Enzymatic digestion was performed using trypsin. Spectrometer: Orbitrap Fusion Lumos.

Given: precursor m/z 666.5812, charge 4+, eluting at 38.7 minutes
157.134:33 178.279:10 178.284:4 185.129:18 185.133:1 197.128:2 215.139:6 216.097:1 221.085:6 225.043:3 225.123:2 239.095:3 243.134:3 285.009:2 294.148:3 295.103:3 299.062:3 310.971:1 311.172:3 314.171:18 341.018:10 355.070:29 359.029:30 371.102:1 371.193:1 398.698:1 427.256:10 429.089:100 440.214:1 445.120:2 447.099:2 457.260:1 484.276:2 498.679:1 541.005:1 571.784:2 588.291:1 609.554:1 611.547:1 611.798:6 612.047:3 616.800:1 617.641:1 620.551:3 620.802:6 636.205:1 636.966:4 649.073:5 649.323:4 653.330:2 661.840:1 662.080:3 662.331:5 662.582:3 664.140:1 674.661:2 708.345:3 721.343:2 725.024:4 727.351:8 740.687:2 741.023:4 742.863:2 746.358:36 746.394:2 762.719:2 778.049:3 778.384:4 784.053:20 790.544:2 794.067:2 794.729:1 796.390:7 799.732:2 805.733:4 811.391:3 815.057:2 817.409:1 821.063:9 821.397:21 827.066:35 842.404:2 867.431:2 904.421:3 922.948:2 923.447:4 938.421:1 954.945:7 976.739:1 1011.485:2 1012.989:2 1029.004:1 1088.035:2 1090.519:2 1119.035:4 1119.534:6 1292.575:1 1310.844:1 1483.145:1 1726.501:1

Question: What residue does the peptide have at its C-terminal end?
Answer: K, lysine.

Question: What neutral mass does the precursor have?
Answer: 2662.296 Da, i.e. (m/z − 1.00728) × 4.

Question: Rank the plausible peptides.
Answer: AIELGGTITGEHGVGEM(ox)KAPYLEM(ox)K
Assignment confidence: secure

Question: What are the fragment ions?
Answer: a2 (157.134) | b2 (185.129) | internal-GGT (216.097) | y2 (294.148) | b3 (314.171) | y6^2+ (398.698) | b4 (427.256) | b5 (484.276) | y9^2+ (571.784) | y22^4+ (588.291) | y23^4+ (620.551) | y23^4+ isotope (620.802) | y17^3+ (636.966) | p-18^4+ (662.080) | p-17^4+ (662.331) | p-17^4+ isotope (662.582) | y18^3+ (674.661) | y19^3+ (708.345) | y20^3+ (727.351) | y13^2+ (742.863) | y21^3+ (746.358) | y6-18 (778.384) | y22^3+ (784.053) | y6 (796.390) | y14^2+ (811.391) | y23^3+ (827.066) | y7 (867.431) | y16^2+ (904.421) | y17-64^2+ (922.948) | y17-64^2+ isotope (923.447) | y17^2+ (954.945) | y18^2+ (1011.485) | y20^2+ (1090.519) | y21^2+ (1119.035) | y21^2+ isotope (1119.534)